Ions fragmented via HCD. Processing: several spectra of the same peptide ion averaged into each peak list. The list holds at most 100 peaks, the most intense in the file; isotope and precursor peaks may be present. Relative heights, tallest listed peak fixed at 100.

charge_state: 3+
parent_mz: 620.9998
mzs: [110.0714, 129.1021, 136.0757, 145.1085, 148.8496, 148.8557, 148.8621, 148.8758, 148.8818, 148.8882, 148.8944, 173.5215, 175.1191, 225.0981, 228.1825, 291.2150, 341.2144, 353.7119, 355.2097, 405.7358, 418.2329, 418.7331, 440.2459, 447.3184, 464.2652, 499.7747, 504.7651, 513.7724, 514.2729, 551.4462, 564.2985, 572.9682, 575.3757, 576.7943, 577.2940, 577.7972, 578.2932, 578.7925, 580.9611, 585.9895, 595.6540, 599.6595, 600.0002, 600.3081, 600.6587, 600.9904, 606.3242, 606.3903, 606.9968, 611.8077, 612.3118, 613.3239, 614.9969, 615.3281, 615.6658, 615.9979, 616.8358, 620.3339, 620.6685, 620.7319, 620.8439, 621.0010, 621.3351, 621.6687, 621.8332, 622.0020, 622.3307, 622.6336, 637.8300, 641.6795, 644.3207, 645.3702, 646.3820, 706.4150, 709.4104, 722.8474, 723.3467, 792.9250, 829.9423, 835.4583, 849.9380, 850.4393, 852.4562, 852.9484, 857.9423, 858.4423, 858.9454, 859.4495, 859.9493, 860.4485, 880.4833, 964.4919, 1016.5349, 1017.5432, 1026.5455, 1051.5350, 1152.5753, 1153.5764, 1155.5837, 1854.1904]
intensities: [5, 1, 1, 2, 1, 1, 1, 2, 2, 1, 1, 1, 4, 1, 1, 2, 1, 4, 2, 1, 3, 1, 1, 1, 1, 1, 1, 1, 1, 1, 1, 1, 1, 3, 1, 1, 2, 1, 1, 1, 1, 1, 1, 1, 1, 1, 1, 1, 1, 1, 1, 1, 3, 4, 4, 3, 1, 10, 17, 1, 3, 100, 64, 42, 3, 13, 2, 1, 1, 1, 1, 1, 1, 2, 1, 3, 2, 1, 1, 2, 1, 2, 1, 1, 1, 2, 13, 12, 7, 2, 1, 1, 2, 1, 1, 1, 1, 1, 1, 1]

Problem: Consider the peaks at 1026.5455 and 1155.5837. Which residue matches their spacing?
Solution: Taking the difference yields 129.0382, in agreement with glutamate (E), residue mass 129.0426.

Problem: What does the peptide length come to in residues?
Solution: Residue count: 11.

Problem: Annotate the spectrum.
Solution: y1 at 175.12 | y2 at 447.32 | y3 at 575.38 | y4 at 706.42 | y4^2+ at 353.71 | y5 at 835.46 | y5^2+ at 418.23 | y6 at 964.49 | y7 at 1051.54 | y8 at 1152.58 | y8^2+ at 576.79 | y10^2+ at 722.85 | b3 at 709.41 | b3^2+ at 355.21 | b4^2+ at 405.74 | b6 at 1026.55 | b6^2+ at 513.77 | b7 at 1155.58 | b7^2+ at 578.29 | b5-H2O^2+ at 440.25 | b6-H2O^2+ at 504.77 | precursor-H2O^3+ at 615.00 | precursor^3+ at 621.00 | immonium Y at 136.08 | whole tag at 145.11 | y5^2+ isotope at 418.73 | b6^2+ isotope at 514.27 | y8^2+ isotope at 577.29 | y8^2+ 2nd isotope at 577.80 | b7^2+ isotope at 578.79 | precursor-H2O^3+ isotope at 615.33 | precursor-H2O^3+ 2nd isotope at 615.67 | precursor-H2O^3+ 3rd isotope at 616.00 | precursor^3+ isotope at 621.34 | precursor^3+ 2nd isotope at 621.67 | precursor^3+ 3rd isotope at 622.00 | y10^2+ isotope at 723.35 | y8 isotope at 1153.58

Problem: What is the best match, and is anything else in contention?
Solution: (+144.10)-K(+144.10)YETSEEMQK(+144.10)R
How sure: confident, 99%
Could also be: n/a

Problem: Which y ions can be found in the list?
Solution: y1, y2, y3, y4, y5, y6, y7, y8 and y10.

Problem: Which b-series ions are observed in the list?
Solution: b3, b4, b6 and b7.

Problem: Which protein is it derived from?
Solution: Falcipain-3 (FP3, Q8IIL0), residues 181 to 191.